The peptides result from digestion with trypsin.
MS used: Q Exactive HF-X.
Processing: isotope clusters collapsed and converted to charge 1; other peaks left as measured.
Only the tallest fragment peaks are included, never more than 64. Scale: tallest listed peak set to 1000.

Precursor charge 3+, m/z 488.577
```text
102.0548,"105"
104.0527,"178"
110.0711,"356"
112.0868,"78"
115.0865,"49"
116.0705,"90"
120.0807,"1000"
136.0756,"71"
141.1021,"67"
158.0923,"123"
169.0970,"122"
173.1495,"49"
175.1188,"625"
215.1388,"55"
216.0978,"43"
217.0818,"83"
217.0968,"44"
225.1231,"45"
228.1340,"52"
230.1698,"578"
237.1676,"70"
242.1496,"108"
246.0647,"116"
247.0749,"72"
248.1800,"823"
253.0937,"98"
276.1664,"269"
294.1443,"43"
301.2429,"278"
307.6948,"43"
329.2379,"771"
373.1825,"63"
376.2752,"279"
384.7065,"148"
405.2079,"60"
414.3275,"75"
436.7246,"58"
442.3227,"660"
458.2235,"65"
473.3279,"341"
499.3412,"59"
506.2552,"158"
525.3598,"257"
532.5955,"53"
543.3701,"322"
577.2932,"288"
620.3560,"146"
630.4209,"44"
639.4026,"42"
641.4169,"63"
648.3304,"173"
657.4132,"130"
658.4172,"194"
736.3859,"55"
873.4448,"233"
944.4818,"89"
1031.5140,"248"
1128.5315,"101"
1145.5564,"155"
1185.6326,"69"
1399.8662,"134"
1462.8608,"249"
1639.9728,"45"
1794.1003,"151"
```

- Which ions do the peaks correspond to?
  175.1188 y1, 276.1664 y2, 405.2079 y3, 506.2552 y4, 577.2932 y5, 648.3304 y6, 242.1496 b2, 458.2235 b4, 158.0923 y1-NH3, 225.1231 b2-NH3, 102.0548 E immonium, 104.0527 M immonium, 112.0868 R-NH3 immonium

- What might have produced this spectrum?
  LQSEINMAATETR
Posterior probability: 0.99